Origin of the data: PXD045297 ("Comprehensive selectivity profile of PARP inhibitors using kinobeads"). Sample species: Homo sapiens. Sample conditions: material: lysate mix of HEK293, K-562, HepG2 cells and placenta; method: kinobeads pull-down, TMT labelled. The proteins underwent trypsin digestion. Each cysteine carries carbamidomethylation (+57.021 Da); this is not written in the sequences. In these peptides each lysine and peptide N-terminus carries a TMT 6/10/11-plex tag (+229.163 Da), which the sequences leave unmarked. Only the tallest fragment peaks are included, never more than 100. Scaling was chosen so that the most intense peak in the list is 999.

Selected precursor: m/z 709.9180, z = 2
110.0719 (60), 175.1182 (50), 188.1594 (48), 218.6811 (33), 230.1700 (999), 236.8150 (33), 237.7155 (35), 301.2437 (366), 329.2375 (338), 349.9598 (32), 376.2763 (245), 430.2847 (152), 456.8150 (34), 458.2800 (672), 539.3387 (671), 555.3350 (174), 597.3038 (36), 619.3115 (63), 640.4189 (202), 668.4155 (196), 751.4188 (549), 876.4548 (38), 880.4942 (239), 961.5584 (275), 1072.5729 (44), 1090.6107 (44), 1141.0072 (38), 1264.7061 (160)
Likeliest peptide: VEPLPDYK (confidence 0.99)
Modified residues: only the fixed ones
Error: -0.6 ppm
Bonds covered: 6 of 7
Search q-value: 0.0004
Source protein: Serine/threonine-protein kinase MARK2 (MARK2, Q7KZI7)
Position in protein: 317-324
Neutral mass: 1417.821 Da
Termini: one end was not made by the enzyme
Residues whose order the peaks leave open: P5-D6
Identified fragments:
230.1700 → cleaved tag
301.2437 → a1
329.2375 → b1
376.2763 → y1
430.2847 → a2
458.2800 → b2
539.3387 → y2
555.3350 → b3
640.4189 → a4
668.4155 → b4
751.4188 → y4
880.4942 → b6
961.5584 → y6
1072.5729 → y7-H2O
1090.6107 → y7